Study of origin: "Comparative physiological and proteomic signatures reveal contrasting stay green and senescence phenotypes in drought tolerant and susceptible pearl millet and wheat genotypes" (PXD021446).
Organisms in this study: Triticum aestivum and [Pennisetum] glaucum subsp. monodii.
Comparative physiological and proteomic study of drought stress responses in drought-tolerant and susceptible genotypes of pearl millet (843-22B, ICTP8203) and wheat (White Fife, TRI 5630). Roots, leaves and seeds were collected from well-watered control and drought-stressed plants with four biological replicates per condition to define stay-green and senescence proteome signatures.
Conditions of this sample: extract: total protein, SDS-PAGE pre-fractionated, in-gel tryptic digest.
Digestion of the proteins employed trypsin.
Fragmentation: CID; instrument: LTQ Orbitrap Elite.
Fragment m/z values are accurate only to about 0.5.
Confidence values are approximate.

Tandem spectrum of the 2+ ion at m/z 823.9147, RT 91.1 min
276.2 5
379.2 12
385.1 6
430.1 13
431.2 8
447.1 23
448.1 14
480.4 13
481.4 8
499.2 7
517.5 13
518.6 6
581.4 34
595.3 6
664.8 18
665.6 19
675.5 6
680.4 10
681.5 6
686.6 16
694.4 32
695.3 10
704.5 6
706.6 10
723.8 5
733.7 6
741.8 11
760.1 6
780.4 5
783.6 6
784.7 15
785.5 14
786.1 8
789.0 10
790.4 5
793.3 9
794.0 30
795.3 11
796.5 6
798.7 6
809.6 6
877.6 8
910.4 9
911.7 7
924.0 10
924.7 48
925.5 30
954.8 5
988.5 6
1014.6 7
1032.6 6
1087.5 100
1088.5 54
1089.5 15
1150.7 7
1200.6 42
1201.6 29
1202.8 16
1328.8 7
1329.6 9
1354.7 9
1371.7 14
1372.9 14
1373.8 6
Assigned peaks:
m/z 379.2: y3 +GFR
m/z 480.4: y4 +T
m/z 581.4: y5 +T
m/z 694.4: y6 +L
m/z 924.7: y8 +DD
m/z 1087.5: y9 +Y
m/z 1200.6: y10 +L
m/z 1371.7: y11 +K[Carbamyl]
m/z 686.6: y11^2
m/z 276.2: b2 +FQ
m/z 447.1: b3 +K[Carbamyl]
m/z 1354.7: y11-NH3
m/z 430.1: b3-NH3
m/z 1150.7: b9-NH3
m/z 695.3: y6+i
m/z 1088.5: y9+i
m/z 1201.6: y10+i
m/z 1372.9: y11+i
Candidate sequences:
1) FQK[Carbamyl]LYDDLTTGFR | very likely
Monoisotopic mass: 1645.8100 Da
Matched intensity: 52%
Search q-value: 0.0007
Neutral mass: 1645.815 Da